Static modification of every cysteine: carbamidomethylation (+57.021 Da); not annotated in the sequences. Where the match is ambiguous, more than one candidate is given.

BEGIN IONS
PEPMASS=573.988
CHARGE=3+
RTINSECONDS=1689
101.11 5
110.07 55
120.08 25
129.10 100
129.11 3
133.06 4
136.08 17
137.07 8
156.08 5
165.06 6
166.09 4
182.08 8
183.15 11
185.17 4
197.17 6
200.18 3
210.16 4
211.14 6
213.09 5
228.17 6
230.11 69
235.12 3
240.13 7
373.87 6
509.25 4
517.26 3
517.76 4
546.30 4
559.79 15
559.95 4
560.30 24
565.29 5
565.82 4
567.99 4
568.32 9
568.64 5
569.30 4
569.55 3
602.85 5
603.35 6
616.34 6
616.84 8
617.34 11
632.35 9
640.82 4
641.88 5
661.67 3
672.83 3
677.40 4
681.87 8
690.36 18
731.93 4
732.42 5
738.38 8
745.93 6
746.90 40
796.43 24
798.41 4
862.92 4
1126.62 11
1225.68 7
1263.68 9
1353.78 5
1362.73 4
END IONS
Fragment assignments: 133.06 is y1 +N, 230.11 is y2 +P, 509.25 is y5 +AAH, 640.82 is y12^2+, 690.36 is y13^2+ +V, 746.90 is y14^2+ +I, 796.43 is y15^2+ +V, 228.17 is b2 +KV, 641.88 is b12^2+, 1353.78 is b13 +A, 677.40 is b13^2+, 745.93 is b14^2+ +H, 213.09 is y2-NH3, 738.38 is y14-NH3^2+, 210.16 is b2-H2O, 211.14 is b2-NH3, 101.11 is a1, 200.18 is a2, 568.32 is p-NH3^3+, 235.12 is internal-HP, 110.07 is imm(H)
Peptide: KVIVTRESGLQAAHPN (near certain)
Chemical formula: C74H126N24O23; Calculated mass: 1718.9428 Da; Cleavages seen: 9 of 15; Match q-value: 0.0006

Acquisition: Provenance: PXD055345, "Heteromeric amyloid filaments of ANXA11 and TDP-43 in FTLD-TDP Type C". Species sampled: Homo sapiens. Conditions of this sample: material: prefrontal cortex, sarkosyl-insoluble filament extract; clinical group: FTLD-TDP type C; extract: sarkosyl-insoluble, chymotrypsin digest; fraction: 3. Digestion of the proteins employed chymotrypsin. MS2 spectra: HCD, acquired on Q Exactive Plus.